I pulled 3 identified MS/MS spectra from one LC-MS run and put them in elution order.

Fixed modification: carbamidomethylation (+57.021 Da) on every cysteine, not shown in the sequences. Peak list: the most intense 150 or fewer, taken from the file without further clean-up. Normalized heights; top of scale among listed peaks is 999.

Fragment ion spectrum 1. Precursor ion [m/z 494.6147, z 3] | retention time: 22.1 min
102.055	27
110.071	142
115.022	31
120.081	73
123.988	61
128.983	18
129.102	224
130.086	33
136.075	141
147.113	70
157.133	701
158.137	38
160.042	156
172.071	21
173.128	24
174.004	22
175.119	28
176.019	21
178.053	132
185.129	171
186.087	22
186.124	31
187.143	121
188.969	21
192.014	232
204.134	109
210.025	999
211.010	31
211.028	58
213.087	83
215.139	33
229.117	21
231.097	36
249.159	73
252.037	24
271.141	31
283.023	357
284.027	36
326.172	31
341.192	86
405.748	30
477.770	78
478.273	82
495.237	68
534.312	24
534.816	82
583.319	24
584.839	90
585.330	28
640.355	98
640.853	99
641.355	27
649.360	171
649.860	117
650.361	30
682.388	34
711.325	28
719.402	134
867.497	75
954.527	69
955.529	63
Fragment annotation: 102.055: immonium E | 110.071: immonium H | 129.102: y1-H2O | 130.086: y1-NH3 | 147.113: y1 | 157.133: a2 | 158.137: a2 M+1 | 185.129: b2 | 186.124: y2-H2O | 204.134: y2 | 341.192: y3 | 405.748: y7^2 | 477.770: y9^2 | 478.273: y9^2 M+1 | 534.312: y10^2 | 583.319: y5 | 584.839: y11^2 | 640.355: y12-H2O^2 | 640.853: y12-NH3^2 | 641.355: y12-NH3^2 M+1 | 649.360: y12^2 | 649.860: y12^2 M+1 | 650.361: y12^2 M+2 | 682.388: y6 | 867.497: y8 | 954.527: y9 | 955.529: y9 M+1
Best hit: AIETLSGKVELHGK
How sure: 99%

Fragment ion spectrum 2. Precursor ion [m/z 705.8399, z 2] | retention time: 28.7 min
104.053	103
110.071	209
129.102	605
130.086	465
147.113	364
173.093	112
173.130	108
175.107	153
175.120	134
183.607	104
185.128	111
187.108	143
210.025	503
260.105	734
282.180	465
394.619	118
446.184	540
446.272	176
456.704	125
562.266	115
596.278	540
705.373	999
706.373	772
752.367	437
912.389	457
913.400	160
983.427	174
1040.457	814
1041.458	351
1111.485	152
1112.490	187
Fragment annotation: 175.120: y1 | 185.128: int. LA | 187.108: b2 | 282.180: b3-H2O | 456.704: y9^2 | 596.278: y6 | 752.367: y8 | 912.389: y9 | 913.400: y9 M+1 | 983.427: y10 | 1040.457: y11 | 1041.458: y11 M+1 | 1111.485: y12 | 1112.490: y12 M+1
Best hit: VSLAGACGVGGYGSR
How sure: 99%

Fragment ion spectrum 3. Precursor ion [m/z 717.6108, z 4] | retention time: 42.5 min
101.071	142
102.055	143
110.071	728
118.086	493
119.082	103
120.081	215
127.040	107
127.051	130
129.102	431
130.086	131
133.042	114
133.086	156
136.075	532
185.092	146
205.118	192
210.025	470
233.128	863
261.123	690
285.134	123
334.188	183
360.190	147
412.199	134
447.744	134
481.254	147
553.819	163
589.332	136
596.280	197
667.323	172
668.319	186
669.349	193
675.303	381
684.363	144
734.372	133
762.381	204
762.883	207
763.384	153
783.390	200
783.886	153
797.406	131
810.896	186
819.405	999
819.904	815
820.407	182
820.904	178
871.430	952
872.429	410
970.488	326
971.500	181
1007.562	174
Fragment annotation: 101.071: immonium Q | 102.055: immonium E | 110.071: immonium H | 118.086: y1 | 120.081: immonium F | 133.042: immonium C(cam) | 136.075: immonium Y | 185.092: b2-H2O | 205.118: y2 | 233.128: int. PY-CO | 261.123: int. PY | 285.134: int. HF | 334.188: int. PVH | 360.190: int. PYV | 447.744: b8^2 | 481.254: int. PVHF | 553.819: b10^2 | 589.332: b11^2 | 596.280: int. PVHFD | 669.349: b12^2 | 675.303: y6 | 762.381: b14^2 | 762.883: b14^2 M+1 | 763.384: b14^2 M+2 | 810.896: b15-NH3^2 | 819.405: b15^2 | 819.904: b15^2 M+1 | 820.407: b15^2 M+2 | 820.904: b15^2 M+3 | 871.430: y8 | 872.429: y8 M+1 | 970.488: y9 | 971.500: y9 M+1 | 1007.562: b9
Best hit: TTQANKHIIVACEGNPYVPVHFDASV
How sure: 90%

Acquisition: Sampled organism(s): Homo sapiens. The study sought proteins that interact with the receptor tyrosine kinase EphA2 in nasopharyngeal carcinoma cells. EphA2 complexes were co-immunoprecipitated from 5-8F cell lysates, resolved by SDS-PAGE, and the whole lane was cut into bands of different molecular weight; each band was analysed by LC-MS/MS in three replicates. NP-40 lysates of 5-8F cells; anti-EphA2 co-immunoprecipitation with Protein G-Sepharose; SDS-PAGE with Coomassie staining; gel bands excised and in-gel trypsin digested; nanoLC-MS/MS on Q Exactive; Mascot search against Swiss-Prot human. Recorded for this sample: strain: 5-8F nasopharyngeal carcinoma cell line; material: cell lysate; health: nasopharyngeal carcinoma; extract: anti-EphA2 co-immunoprecipitate, SDS-PAGE in-gel tryptic digest. Protease: trypsin. Fragmentation: HCD; instrument: Q Exactive.